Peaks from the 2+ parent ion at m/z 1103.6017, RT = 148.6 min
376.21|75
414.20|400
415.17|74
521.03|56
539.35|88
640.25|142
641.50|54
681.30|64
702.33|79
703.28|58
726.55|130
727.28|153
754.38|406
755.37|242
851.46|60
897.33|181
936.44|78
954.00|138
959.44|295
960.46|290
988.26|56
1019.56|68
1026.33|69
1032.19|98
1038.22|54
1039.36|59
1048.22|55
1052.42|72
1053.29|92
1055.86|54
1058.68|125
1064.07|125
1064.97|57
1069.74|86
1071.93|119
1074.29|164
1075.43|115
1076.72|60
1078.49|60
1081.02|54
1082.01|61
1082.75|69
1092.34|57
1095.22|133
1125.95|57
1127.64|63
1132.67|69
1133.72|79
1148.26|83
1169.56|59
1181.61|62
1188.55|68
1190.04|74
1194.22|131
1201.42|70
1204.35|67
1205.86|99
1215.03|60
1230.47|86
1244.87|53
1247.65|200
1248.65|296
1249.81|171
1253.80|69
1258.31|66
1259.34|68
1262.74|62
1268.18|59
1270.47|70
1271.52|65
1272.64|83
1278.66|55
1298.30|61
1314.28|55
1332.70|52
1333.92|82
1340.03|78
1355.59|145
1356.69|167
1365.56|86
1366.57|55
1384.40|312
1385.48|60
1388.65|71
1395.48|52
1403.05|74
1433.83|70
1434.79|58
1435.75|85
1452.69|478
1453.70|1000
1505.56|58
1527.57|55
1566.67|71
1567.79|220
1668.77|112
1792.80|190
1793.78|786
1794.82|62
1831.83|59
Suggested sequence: (tmt)-ALPENPPAIDWAYYK(tmt) - 99%
Mods: a TMT 6/10/11-plex tag on the N-terminus and a TMT 6/10/11-plex tag on K15; Calculated monoisotopic mass: 2205.1876 Da; Precursor mass error: +0.6 ppm; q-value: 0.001; Peptide ends: one end was not made by the enzyme; Residues whose order the peaks leave open: A1-L2, P3-E4, P7-A8, W11-A12
Annotation:
ion	m/z
y1	376.21
b2	414.20
b2 isotope	415.17
y2	539.35
b4	640.25
y3	702.33
y10++	727.28
b5	754.38
b6	851.46
y13++	897.33
y5	959.44
b8	1019.56
b9	1132.67
y7-H2O	1169.56
b10	1247.65
y9	1355.59
y10-NH3	1435.75
y10	1452.69
y11	1566.67
y13	1792.80

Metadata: The sample was taken from Homo sapiens. Peptides were generated by digestion with trypsin. Acquisition details: instrument Orbitrap Fusion, fragmentation CID. Expect fragment mass errors of up to 0.5 m/z.